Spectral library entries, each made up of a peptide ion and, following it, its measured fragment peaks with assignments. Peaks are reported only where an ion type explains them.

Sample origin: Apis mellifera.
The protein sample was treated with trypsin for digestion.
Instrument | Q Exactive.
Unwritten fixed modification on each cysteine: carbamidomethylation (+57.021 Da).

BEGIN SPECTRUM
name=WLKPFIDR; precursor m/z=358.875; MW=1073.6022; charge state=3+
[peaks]
120.08 <28%> (imm(F))
159.09 <22%> (imm(W))
175.12 <49%> (y1)
290.15 <7%> (y2)
324.18 <8%> (y5^2)
403.23 <21%> (y3)
550.29 <14%> (y4)
647.35 <100%> (y5)
END SPECTRUM
Conf.: 0.99

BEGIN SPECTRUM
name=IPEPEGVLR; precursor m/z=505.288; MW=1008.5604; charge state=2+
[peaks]
158.09 <2%> (y1-NH3)
175.12 <12%> (y1)
183.15 <6%> (a2)
211.14 <5%> (b2)
271.18 <2%> (y2-NH3)
288.20 <9%> (y2)
383.19 <2%> (internal PEGV)
439.74 <2%> (y8-H2O^2)
444.29 <11%> (y4)
573.34 <5%> (y5)
653.36 <1%> (y6-NH3)
670.39 <100%> (y6)
782.40 <1%> (y7-NH3)
799.43 <17%> (y7)
896.48 <15%> (y8)
END SPECTRUM
Conf.: 0.99

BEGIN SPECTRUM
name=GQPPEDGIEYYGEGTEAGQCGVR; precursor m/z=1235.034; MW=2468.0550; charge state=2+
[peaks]
175.12 <5%> (y1)
186.09 <12%> (b2)
324.16 <7%> (internal PPE)
331.21 <3%> (y3)
342.13 <4%> (internal PED)
439.18 <25%> (internal PPED)
676.32 <11%> (y6)
747.35 <14%> (y7)
1034.45 <18%> (y10)
1163.50 <5%> (y11)
1220.53 <42%> (y12)
1383.59 <23%> (y13)
1546.65 <22%> (y14)
1675.68 <32%> (y15)
1845.77 <10%> (y17)
2283.98 <100%> (y21)
END SPECTRUM
Conf.: 0.99